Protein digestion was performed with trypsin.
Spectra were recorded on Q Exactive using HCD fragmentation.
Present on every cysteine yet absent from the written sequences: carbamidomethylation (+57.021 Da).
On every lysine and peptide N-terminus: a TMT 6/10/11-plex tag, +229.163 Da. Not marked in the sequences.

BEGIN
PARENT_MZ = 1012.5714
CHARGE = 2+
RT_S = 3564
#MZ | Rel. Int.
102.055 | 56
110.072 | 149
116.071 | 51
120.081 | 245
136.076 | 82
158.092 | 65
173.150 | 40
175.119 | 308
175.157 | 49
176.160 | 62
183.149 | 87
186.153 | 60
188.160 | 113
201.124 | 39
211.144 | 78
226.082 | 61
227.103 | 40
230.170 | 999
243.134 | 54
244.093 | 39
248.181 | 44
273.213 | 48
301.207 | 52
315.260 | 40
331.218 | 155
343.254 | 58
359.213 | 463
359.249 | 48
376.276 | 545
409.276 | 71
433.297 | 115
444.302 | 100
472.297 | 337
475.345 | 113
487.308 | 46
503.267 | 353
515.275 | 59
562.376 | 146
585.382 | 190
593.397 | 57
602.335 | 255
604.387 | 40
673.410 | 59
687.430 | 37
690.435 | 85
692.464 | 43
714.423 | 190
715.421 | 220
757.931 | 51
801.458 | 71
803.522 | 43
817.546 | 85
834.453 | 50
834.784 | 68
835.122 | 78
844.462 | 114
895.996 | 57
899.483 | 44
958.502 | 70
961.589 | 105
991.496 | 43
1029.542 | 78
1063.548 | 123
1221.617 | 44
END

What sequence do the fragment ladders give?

Neutral mass 2023.128 Da (precursor m/z 1012.5714, 2+).

The y series is read from the C-terminus and starts from water plus a proton (19.018):
y1 376.276: +357.258 = K(+229.16)
y2 475.345: +99.069 = V
y3 562.376: +87.031 = S
y4 690.435: +128.059 = Q
y5 803.522: +113.087 = L/I
y7 961.589: +158.067 = possibly A + S, or G + T (order not shown)
MH+ - last y ion: 1062.55 = a gap, not read here

b-ion series, N-terminus onward, starting at 1.007 (a proton):
b1 359.213: +358.206 = E with the terminal +229.16
b2 472.297: +113.084 = L/I
b3 585.382: +113.085 = L/I
b4 714.423: +129.041 = E
b5 801.458: +87.035 = S
b7 1063.548: +262.090 = possibly D + F, or M + M (order not shown)
b9 1221.617: +158.069 = possibly A + S, or G + T (order not shown)

What the steps support is ELLES{262.090}{158.069}LQSVK; they leave the rest open. Leu and Ile weigh the same, so both are written L.

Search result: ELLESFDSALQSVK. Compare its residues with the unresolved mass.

262.090 = FD (calculated 262.095)
158.069 = SA (calculated 158.069)
Its calculated mass is 2023.124 Da, and the precursor gives 2023.128.

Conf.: almost certain, 99%
Interpreted peaks:
cleaved tag: 230.170
y1: 376.276
b1: 359.213
b2: 472.297
immonium F: 120.081
b4: 714.423
b3: 585.382
a1: 331.218
y3: 562.376
b7: 1063.548
y2: 475.345
y7: 961.589
a2: 444.302
y4: 690.435
b5: 801.458
y4-NH3: 673.410
immonium E: 102.055
y1-NH3: 359.249
b9: 1221.617
y5: 803.522